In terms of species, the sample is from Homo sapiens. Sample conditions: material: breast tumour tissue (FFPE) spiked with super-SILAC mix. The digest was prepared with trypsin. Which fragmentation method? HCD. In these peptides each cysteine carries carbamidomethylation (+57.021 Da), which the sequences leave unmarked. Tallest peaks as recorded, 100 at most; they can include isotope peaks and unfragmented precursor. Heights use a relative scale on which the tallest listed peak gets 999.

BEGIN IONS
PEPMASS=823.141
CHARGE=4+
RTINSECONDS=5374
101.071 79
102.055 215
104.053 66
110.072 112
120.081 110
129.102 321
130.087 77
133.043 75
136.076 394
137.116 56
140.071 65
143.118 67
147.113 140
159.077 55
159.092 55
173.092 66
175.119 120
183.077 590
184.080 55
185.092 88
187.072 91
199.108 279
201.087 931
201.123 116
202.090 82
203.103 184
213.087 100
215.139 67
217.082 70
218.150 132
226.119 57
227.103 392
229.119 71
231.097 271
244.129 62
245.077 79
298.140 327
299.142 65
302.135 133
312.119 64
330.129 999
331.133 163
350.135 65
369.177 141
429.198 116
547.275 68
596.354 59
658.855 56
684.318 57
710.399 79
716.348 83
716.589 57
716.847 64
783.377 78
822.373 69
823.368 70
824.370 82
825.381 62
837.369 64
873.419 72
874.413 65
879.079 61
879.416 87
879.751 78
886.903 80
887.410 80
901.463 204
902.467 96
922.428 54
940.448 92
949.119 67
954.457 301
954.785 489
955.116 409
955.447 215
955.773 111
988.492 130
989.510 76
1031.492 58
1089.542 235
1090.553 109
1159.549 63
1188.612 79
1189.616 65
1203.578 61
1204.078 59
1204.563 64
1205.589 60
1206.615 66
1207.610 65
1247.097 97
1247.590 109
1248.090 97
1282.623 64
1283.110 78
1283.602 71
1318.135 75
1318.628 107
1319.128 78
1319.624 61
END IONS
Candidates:
- [+42.0106]-SAEVPEAASAEEQKEMEDKVTSPEKAEEAK - high, 99%
Elemental formula: C136H221N35O57S | Monoisotopic mass: 3288.5191 Da | Observed mass: 3288.535 Da
Ion assignments:
| m/z | ion |
|---|---|
| 101.071 | imm. Q |
| 102.055 | a(1) |
| 104.053 | imm. M |
| 129.102 | y(1)-H2O |
| 130.087 | y(1)-NH3 |
| 147.113 | y(1) |
| 159.077 | int AS |
| 173.092 | a(2) |
| 183.077 | b(2)-H2O |
| 184.080 | b(2)-H2O isotope |
| 185.092 | int SP |
| 199.108 | int PE-CO |
| 201.087 | b(2) |
| 201.123 | y(2)-NH3 |
| 202.090 | b(2) isotope |
| 217.082 | int ED-CO |
| 218.150 | y(2) |
| 227.103 | int PE |
| 229.119 | int EV |
| 244.129 | int DK |
| 245.077 | int ED |
| 298.140 | int PEA |
| 299.142 | int PEA isotope |
| 302.135 | a(3) |
| 312.119 | b(3)-H2O |
| 330.129 | b(3) |
| 331.133 | b(3) isotope |
| 369.177 | int PEAA |
| 429.198 | b(4) |
| 547.275 | y(5) |
| 658.855 | y(12) 2+ |
| 684.318 | int PEKAEE |
| 879.079 | y(24) 3+ |
| 879.416 | y(24) 3+ isotope |
| 879.751 | y(24) 3+ 2nd isotope |
| 901.463 | y(8) |
| 902.467 | y(8) isotope |
| 954.457 | y(26) 3+ |
| 954.785 | y(26) 3+ isotope |
| 955.116 | y(26) 3+ 2nd isotope |
| 955.447 | y(26) 3+ 3rd isotope |
| 988.492 | y(9) |
| 1089.542 | y(10) |
| 1090.553 | y(10) isotope |
| 1159.549 | y(20)-NH3 2+ |
| 1188.612 | y(11) |
| 1189.616 | y(11) isotope |
| 1203.578 | y(21) 2+ |
| 1204.078 | y(21) 2+ isotope |
| 1247.097 | y(22) 2+ |
| 1247.590 | y(22) 2+ isotope |
| 1248.090 | y(22) 2+ 2nd isotope |
| 1282.623 | y(23) 2+ |
| 1318.135 | y(24) 2+ |
| 1318.628 | y(24) 2+ isotope |
| 1319.128 | y(24) 2+ 2nd isotope |
| 1319.624 | y(24) 2+ 3rd isotope |